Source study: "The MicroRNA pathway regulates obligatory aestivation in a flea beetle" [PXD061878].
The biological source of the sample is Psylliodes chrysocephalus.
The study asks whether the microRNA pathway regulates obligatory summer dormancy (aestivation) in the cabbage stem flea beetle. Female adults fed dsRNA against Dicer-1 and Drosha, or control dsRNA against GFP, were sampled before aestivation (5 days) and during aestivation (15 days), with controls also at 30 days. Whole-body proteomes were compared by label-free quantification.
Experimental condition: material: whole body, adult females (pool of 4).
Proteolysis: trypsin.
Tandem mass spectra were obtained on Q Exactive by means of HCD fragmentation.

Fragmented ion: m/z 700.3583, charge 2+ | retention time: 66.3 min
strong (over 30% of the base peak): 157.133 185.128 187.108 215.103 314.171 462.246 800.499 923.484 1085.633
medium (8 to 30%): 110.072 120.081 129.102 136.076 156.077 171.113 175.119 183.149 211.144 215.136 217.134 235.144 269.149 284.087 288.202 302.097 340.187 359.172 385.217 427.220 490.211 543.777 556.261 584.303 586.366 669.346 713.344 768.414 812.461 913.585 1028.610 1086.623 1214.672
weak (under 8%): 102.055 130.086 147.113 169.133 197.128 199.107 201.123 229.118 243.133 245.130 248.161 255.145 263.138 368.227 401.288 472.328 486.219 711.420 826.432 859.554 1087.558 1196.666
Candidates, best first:
#1 DVVYPLESELVH (99%)
Chemical formula: C64H98N14O21 | Mass error: -0.7 ppm | Share of listed intensity explained: 43% | Bonds covered: 9 of 11 | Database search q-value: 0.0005 | Protein match: Uncharacterized protein (PSYICH_LOCUS1754, A0A9P0CJC7) | Location: 185-196 | Organism: Psylliodes chrysocephalus | Peptide ends: one end was not made by the enzyme | Residues the ladder does not order: D1-V2, S8-E9
Fragment matches:
215.103 → b2
314.171 → b3
923.484 → y8
187.108 → a2
462.246 → y8++
136.076 → immonium Y
669.346 → internal PLESEL
156.077 → y1
110.072 → immonium H
543.777 → y9++
340.187 → internal PLE
427.220 → internal PLES
556.261 → internal PLESE
584.303 → y5
713.344 → y6
826.432 → y7
102.055 → immonium E
255.145 → y2
368.227 → y3